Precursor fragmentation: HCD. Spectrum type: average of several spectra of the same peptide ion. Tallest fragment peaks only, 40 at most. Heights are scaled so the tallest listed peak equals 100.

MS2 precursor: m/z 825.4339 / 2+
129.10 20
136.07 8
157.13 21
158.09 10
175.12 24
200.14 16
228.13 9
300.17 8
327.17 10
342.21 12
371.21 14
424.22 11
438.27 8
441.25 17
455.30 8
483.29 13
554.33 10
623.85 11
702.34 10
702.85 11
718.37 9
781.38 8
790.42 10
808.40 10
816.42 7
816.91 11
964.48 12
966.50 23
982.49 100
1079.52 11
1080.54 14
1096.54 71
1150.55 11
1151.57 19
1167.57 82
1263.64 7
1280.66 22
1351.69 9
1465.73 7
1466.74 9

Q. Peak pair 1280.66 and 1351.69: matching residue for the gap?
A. The gap equals 71.03 and corresponds to alanine (A), which has a residue mass of 71.04.

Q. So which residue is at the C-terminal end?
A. Arginine (R)

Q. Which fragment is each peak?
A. 175.12 -> y1 +R; 982.49 -> y8; 1096.54 -> y9 +N; 1167.57 -> y10 +A; 1280.66 -> y11 +L; 1351.69 -> y12 +A; 1465.73 -> y13 +N; 483.29 -> b5; 554.33 -> b6 +A; 158.09 -> y1-NH3; 964.48 -> y8-H2O; 1150.55 -> y10-NH3; 1263.64 -> y11-NH3; 1080.54 -> b11-NH3; 157.13 -> a2; 455.30 -> a5; 816.91 -> prec-NH3 2+; 200.14 -> internal-IN-CO; 228.13 -> internal-IN; 136.07 -> Y immonium; 1466.74 -> y13 13C

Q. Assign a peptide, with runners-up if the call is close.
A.
- AINALANPTTN(+15.99)SYKR: 99%

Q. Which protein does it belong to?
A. Glutamine synthetase (glnA, P0A9C5), residues 308 to 322.

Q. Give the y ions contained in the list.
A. y1, y8, y9, y10, y11, y12 and y13.

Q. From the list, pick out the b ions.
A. b5 and b6.

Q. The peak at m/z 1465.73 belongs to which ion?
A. The peak at m/z 1465.73 belongs to y13, i.e. the last 13 residues (NALANPTTNSYKR), charge 1+.